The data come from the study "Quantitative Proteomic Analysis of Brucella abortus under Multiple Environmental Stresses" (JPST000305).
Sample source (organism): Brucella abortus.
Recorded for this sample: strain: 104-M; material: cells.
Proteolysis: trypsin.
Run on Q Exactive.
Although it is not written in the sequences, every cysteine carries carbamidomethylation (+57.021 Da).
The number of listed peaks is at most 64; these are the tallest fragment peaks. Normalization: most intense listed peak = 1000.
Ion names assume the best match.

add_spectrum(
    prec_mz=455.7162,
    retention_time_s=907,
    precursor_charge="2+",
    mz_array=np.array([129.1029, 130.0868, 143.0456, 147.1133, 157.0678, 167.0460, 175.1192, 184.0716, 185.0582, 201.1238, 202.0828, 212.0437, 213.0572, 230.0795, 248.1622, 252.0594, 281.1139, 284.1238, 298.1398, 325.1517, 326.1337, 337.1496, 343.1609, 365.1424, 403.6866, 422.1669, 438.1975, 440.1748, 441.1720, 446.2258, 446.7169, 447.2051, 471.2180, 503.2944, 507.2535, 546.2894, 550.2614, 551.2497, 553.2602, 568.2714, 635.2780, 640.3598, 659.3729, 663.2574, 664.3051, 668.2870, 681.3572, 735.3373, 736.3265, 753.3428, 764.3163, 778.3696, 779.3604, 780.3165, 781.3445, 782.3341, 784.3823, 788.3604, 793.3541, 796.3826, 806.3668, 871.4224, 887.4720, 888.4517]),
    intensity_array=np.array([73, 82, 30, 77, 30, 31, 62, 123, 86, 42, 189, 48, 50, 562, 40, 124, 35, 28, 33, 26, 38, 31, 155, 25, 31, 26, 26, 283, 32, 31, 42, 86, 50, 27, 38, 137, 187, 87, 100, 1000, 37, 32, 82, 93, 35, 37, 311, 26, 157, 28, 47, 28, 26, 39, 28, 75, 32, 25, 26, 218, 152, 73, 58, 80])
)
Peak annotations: 147.1133 (y1+), 248.1622 (y2+), 546.2894 (y5+), 659.3729 (y6+), 796.3826 (y7+), 252.0594 (b2+), 365.1424 (b3+), 764.3163 (b7+), 129.1029 (y1-H2O+), 130.0868 (y1-NH3+), 778.3696 (y7-H2O+), 779.3604 (y7-NH3+), 337.1496 (a3+), 736.3265 (a7+), 447.2051 (precursor-NH3++)
First choice: NDLPSNTK plus a sodium ion in place of a proton (+21.982 Da), site not determined
Estimated probability: 90%
Organism: Brucella abortus; Measured neutral mass: 909.418 Da